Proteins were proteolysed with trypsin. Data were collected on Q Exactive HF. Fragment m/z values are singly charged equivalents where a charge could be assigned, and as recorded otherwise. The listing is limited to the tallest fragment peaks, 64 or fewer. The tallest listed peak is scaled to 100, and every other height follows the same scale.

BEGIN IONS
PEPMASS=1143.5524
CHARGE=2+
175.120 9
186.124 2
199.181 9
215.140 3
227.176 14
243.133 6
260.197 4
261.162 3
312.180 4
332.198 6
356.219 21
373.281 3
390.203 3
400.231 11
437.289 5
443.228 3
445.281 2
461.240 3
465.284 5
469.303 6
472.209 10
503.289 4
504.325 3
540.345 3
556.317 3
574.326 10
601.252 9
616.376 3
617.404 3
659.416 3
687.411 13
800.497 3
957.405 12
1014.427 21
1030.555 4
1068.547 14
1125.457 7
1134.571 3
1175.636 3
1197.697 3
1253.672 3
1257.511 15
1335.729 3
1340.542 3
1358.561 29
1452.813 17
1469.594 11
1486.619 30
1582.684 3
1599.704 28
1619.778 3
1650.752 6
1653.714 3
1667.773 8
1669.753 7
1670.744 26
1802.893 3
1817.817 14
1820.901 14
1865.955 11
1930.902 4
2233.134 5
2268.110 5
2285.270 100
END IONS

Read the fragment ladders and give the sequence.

The precursor m/z of 1143.5524 at charge 2+ translates to a neutral mass of 2285.090 Da.

The y series goes from the C-terminus, and its starting value is water plus a proton (19.018):
y1 175.120: +156.102 = R
y2 312.180: +137.060 = H
y3 472.209: +160.029 = C(+57.02)
y4 601.252: +129.043 = E
y? 957.405: +356.153 = unidentified residues
y? 1014.427: +57.022 = G
y? 1257.511: +243.084 = a gap, perhaps D + Q, or E + N, or G + W
y? 1358.561: +101.050 = T
y? 1486.619: +128.058 = Q
y? 1599.704: +113.085 = L/I
y? 1670.744: +71.040 = A
y? 1817.817: +147.073 = F
y? 1930.902: +113.085 = L/I
The last y ion falls 355.20 short of MH+, which corresponds to unidentified residues

Series: b; read from: N-terminus; start: a proton (1.007):
b2 227.176: +226.169 = a gap consistent with L/I + L/I
b3 356.219: +129.043 = E
b4 469.303: +113.084 = L/I
b5 616.376: +147.073 = F
b6 687.411: +71.035 = A
b7 800.497: +113.086 = L/I

Partial sequence: [gap 226.169]ELFALQT[gap 243.084]G[gap 356.153]EC(+57.02)HR. Each L may be isoleucine.

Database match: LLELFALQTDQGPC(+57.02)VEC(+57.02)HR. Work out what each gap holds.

226.169: LL, 226.168 by calculation
243.084: DQ, 243.086 by calculation
356.153: PC(+57.02)V, 356.152 by calculation
Total: 2285.093 Da calculated, 2285.090 Da from the precursor.

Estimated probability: 0.99
Peak annotations: y12 (1486.62) | y11 (1358.56) | y13 (1599.70) | y14 (1670.74) | y8 (1014.43) | b3 (356.22) | y10 (1257.51) | y15 (1817.82) | b2 (227.18) | b6 (687.41) | y7 (957.41) | y12-NH3 (1469.59) | y3 (472.21) | y1 (175.12) | a2 (199.18) | y4 (601.25) | y9-NH3 (1125.46) | b4 (469.30) | LFA internal (332.20) | LE internal (243.13) | y2 (312.18) | LELF internal (503.29) | y16 (1930.90) | ELF internal (390.20) | y14-NH3 (1653.71) | ELFA internal (461.24) | LF internal (261.16) | LE-CO internal (215.14) | b5 (616.38) | y11-H2O (1340.54) | a6 (659.42) | y13-NH3 (1582.68) | b7 (800.50) | LFAL internal (445.28)